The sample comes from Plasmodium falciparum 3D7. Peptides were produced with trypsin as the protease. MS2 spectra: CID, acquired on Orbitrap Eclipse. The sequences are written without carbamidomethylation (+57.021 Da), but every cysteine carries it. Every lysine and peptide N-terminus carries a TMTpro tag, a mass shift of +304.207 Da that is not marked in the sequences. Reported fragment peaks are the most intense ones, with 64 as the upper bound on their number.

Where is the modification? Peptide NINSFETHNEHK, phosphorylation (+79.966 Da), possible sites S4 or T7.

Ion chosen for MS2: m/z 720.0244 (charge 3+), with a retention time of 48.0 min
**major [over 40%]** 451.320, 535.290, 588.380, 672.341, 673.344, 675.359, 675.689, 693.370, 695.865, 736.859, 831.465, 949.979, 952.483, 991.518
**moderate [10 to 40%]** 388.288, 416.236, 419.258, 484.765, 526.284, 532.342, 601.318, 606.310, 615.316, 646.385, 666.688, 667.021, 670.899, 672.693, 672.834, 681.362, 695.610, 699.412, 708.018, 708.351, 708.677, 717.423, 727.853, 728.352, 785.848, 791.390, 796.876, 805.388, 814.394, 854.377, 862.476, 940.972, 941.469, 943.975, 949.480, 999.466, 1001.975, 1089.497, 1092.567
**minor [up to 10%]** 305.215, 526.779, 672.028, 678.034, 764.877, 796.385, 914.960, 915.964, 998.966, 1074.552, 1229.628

NINS(ph)FETHNEHK, modified at S4. A modification at S4 accounts for y6++ at 535.290, y8++ at 673.344 and b6 at 1089.497, whereas one at T7 does not.

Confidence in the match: 99%
Peaks accounted for: [(451.320, "y1"), (588.380, "y2"), (717.423, "y3"), (831.465, "y4"), (416.236, "y4++"), (484.765, "y5++"), (535.290, "y6++"), (673.344, "y8++"), (419.258, "b1"), (532.342, "b2"), (646.385, "b3"), (1089.497, "b6"), (785.848, "b10++"), (854.377, "b11++"), (699.412, "y3-H2O"), (526.284, "y6-H2O++"), (526.779, "y6-NH3++"), (764.877, "y10-H3PO4++"), (862.476, "b5-H3PO4"), (991.518, "b6-H3PO4"), (1092.567, "b7-H3PO4"), (1229.628, "b8-H3PO4"), (615.316, "b8-H3PO4++"), (672.341, "b9-H3PO4++"), (736.859, "b10-H3PO4++"), (805.388, "b11-H3PO4++"), (305.215, "tag ion")]